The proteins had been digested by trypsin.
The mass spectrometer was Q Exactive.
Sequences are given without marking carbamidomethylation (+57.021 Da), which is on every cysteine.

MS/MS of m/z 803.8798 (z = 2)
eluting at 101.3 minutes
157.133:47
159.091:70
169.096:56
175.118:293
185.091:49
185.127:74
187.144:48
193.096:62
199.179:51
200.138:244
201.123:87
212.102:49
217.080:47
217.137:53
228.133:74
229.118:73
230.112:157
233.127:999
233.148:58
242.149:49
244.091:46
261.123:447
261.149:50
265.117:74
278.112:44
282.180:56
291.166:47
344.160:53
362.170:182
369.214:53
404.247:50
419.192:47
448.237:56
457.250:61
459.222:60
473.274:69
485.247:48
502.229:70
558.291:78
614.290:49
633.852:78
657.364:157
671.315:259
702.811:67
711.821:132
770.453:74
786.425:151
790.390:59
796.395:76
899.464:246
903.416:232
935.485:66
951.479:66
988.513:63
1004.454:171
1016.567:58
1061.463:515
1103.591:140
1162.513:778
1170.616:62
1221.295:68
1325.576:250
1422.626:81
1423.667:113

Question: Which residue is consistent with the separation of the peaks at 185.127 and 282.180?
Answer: gap=97.053; residue=proline (P); residue mass=97.053

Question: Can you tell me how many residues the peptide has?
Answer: The peptide has 14 residues.

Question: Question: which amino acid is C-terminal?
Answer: Arginine, written R.

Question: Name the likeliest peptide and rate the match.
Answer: LAPYTGTTMGEYFR
Confidence: 99%
Other possibilities: none close

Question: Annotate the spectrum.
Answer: 157.133 [a2], 175.118 [y1], 185.127 [b2], 282.180 [b3], 344.160 [int PYT-18], 362.170 [int PYT], 419.192 [int PYTG], 485.247 [y3], 614.290 [y4], 671.315 [y5], 702.811 [y12-18^2], 711.821 [y12^2], 1004.454 [y8], 1061.463 [y9], 1162.513 [y10], 1325.576 [y11], 1422.626 [y12]